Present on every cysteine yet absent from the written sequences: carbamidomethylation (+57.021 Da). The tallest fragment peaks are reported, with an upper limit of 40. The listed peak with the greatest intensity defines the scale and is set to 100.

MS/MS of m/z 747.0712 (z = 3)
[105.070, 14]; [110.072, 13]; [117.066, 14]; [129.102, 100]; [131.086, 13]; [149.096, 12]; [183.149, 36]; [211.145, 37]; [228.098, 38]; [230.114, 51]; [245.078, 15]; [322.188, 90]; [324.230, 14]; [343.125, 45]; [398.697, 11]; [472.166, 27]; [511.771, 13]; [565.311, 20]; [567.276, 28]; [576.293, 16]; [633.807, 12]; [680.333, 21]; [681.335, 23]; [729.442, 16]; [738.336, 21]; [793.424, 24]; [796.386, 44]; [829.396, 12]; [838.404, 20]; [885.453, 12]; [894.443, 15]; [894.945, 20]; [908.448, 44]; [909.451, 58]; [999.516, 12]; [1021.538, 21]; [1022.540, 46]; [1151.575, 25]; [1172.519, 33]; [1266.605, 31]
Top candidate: none found

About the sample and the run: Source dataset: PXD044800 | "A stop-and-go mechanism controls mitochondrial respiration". Sample species: Saccharomyces cerevisiae. Sample conditions: material: mitochondria. Proteolytic enzyme: trypsin. Instrument for these spectra: Orbitrap Exploris 480.